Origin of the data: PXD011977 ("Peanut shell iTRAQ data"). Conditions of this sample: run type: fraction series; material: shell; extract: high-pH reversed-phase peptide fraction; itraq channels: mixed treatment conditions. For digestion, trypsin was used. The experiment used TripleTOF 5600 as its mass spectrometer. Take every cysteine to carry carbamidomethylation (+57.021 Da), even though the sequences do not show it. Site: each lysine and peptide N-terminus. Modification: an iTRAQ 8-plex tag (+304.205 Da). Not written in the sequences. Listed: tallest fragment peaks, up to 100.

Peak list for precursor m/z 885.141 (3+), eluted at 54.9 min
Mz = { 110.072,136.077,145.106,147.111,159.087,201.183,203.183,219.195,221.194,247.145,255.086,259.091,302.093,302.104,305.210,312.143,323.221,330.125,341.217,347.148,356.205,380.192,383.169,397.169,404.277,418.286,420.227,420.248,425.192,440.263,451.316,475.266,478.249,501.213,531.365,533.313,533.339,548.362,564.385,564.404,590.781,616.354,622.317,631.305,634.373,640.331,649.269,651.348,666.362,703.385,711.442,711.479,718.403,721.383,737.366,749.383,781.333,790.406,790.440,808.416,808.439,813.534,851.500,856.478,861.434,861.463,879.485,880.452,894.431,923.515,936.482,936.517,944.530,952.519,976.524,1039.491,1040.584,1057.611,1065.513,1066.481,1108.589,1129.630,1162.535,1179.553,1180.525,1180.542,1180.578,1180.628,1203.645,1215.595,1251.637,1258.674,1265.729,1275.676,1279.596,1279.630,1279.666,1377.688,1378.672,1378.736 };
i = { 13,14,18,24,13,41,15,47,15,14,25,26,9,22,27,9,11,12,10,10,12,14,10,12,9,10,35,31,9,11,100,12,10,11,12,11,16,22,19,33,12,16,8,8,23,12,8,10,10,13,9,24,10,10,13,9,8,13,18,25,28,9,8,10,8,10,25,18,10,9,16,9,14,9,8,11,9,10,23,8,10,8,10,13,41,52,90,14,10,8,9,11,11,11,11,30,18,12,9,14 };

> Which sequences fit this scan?
DLTSSAGEDVVFAMNTFIK 0.99

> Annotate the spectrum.
451.32 y1 | 1180.58 b9 | 564.40 y2 | 420.25 b1 | 1279.63 b10 | 808.44 b5 | 879.49 b6 | 711.48 y3 | 634.37 b3 | 790.44 b5-18 | 936.48 b7 | 616.35 b3-18 | 703.39 b4-18 | 533.31 b2 | 1258.67 y8-17 | 1108.59 y18-18(2+) | 861.46 b6-18 | 1162.54 b9-18 | 1057.61 y6 | 1040.58 y6-17 | 1251.64 a10
Likely also present: ESTDVDDLFIAHIIGMDTMAR [z=3] - 478.25 y4 | 737.37 b4 | 781.33 y7 | 1066.48 b7 | 1215.60 y11